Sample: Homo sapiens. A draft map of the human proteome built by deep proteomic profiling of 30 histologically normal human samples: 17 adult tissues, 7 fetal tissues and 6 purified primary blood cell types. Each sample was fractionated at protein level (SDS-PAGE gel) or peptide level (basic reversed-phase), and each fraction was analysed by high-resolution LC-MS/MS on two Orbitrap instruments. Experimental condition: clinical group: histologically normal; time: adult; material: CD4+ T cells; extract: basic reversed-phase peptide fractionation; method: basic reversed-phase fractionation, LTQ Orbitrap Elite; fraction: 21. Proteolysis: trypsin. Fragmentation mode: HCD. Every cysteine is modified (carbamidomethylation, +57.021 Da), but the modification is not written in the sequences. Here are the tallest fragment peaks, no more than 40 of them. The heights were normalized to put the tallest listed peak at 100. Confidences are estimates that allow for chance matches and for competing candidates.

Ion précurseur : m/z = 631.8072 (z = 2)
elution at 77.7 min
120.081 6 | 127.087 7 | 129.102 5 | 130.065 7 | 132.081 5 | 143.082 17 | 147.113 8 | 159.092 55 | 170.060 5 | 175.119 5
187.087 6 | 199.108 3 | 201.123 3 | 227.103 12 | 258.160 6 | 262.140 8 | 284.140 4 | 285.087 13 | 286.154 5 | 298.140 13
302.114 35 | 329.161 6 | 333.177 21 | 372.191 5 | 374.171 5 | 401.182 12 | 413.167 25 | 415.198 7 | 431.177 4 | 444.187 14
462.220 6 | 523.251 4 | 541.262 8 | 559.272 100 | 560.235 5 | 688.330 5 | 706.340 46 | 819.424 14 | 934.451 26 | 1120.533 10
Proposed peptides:
- [+43.0058]-VWDLFPEADK - confident
Mods: carbamylation on the N-terminus
Molecular formula: C59H83N13O18
Explained intensity: 82%
Residues the ladder does not order: none
Assigned peaks:
m/z 120.081: Imm-F
m/z 129.102: y1-H2O
m/z 143.082: b1
m/z 147.113: y1
m/z 159.092: Imm-W
m/z 199.108: int(PE-CO)
m/z 227.103: int(PE)
m/z 262.140: y2
m/z 298.140: int(PEA)
m/z 302.114: int(WD)
m/z 329.161: b2
m/z 333.177: y3
m/z 374.171: int(FPE)
m/z 413.167: int(PEAD)
m/z 415.198: int(WDL)
m/z 444.187: b3
m/z 462.220: y4
m/z 541.262: y5-H2O
m/z 559.272: y5
m/z 688.330: y6-H2O
m/z 706.340: y6
m/z 819.424: y7
m/z 934.451: y8
m/z 1120.533: y9